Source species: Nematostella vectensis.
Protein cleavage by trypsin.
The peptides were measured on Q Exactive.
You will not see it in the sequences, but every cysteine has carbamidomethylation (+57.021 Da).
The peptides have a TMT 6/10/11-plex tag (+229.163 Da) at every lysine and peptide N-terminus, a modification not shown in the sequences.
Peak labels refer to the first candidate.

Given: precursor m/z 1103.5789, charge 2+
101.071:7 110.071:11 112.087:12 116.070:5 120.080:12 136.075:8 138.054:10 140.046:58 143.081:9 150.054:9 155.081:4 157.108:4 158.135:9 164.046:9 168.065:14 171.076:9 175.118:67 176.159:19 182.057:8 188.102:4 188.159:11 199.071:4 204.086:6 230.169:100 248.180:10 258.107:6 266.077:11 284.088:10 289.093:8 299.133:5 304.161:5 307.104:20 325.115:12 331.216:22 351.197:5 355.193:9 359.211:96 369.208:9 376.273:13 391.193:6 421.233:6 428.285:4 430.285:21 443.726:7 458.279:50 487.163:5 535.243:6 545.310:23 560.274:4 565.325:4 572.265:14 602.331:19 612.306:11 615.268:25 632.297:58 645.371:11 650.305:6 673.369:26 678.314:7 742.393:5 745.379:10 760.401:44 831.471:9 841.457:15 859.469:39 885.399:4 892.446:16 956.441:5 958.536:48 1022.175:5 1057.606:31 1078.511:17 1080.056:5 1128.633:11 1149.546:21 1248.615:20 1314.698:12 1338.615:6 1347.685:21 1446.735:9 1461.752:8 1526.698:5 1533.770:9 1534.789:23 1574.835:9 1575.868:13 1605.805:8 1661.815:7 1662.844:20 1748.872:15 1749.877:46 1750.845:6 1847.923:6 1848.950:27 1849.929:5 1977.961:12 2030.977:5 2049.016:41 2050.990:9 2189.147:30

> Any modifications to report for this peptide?
No, none to report.

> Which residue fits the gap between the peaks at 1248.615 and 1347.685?
Spacing 99.070 -> valine (V), residue mass 99.068.

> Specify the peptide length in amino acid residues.
Number of residues: 20.

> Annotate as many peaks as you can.
175.12 y1 +R
304.16 y2 +E
391.19 y3 +S
535.24 y5 +GS
632.30 y6 +P
745.38 y7 +L
892.45 y8 +F
1078.51 y10 +GE
1149.55 y11 +A
1248.62 y12 +V
1347.69 y13 +V
1533.77 y15 +SV
1748.87 y18 +SGA
1847.92 y19 +V
359.21 b1 +E
458.28 b2 +V
545.31 b3 +S
602.33 b4 +G
673.37 b5 +A
760.40 b6 +S
859.47 b7 +V
958.54 b8 +V
1057.61 b9 +V
1128.63 b10 +A
1314.70 b12 +GE
157.11 y1-H2O
615.27 y6-NH3
742.39 b6-H2O
841.46 b7-H2O
331.22 a1
430.29 a2
645.37 a5
831.47 a7
155.08 int(PG)
258.11 int(AGE)
355.19 int(LPGS)
112.09 imm(R-NH3)
120.08 imm(F)
230.17 intact tag

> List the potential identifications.
EVSGASVVVAGEFLPGSSER (confident, 99%)

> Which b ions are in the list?
b1, b2, b3, b4, b5, b6, b7, b8, b9, b10 and b12.